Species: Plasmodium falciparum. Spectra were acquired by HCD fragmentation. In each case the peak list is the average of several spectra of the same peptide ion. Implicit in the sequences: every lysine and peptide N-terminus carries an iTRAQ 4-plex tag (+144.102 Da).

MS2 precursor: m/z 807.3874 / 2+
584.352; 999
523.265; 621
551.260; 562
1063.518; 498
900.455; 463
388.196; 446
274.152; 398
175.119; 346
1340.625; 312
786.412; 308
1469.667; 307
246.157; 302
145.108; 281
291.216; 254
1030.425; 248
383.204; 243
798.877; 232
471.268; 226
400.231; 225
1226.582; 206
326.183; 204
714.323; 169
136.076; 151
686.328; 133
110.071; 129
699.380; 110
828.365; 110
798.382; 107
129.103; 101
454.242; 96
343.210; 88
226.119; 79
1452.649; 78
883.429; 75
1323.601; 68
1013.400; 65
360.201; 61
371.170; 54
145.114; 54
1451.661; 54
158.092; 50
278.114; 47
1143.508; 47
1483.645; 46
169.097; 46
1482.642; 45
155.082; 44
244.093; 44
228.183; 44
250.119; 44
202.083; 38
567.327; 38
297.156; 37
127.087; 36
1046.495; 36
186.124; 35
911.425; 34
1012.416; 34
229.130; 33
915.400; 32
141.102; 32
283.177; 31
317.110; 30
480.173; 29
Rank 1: ENYYNSDIAGPAR, very high
Mods: only the fixed ones | Chemical formula: C67[13C]3H104N19[15N]O24 | Calculated monoisotopic mass: 1612.7603 Da | Share of listed intensity explained: 88% | Cleavages seen: 12 of 12 | Order taken from the database: none
Labelled peaks: int GP-CO (127.087) | imm(Y) (136.076) | int PA-CO (141.102) | tag ion (145.108) | int GP (155.082) | y1-NH3 (158.092) | int PA (169.097) | y1 (175.119) | int NS (202.083) | int AGP (226.119) | y2-NH3 (229.130) | y2 (246.157) | int NY-CO (250.119) | b1 (274.152) | int NY (278.114) | int AGPA (297.156) | int NSD (317.110) | y3-NH3 (326.183) | y3 (343.210) | a2 (360.201) | b2-NH3 (371.170) | y4-NH3 (383.204) | b2 (388.196) | y4 (400.231) | y5-NH3 (454.242) | y5 (471.268) | int YNSD (480.173) | a3 (523.265) | b3 (551.260) | y6-NH3 (567.327) | y6 (584.352) | a4 (686.328) | y7 (699.380) | b4 (714.323) | y8 (786.412) | p-H2O++ (798.382) | p-NH3++ (798.877) | b5 (828.365) | y9-NH3 (883.429) | y9 (900.455) | b6 (915.400) | b7-H2O (1012.416) | b7-NH3 (1013.400) | b7 (1030.425) | y10-NH3 (1046.495) | y10 (1063.518) | b8 (1143.508) | y11 (1226.582) | y12-NH3 (1323.601) | y12 (1340.625)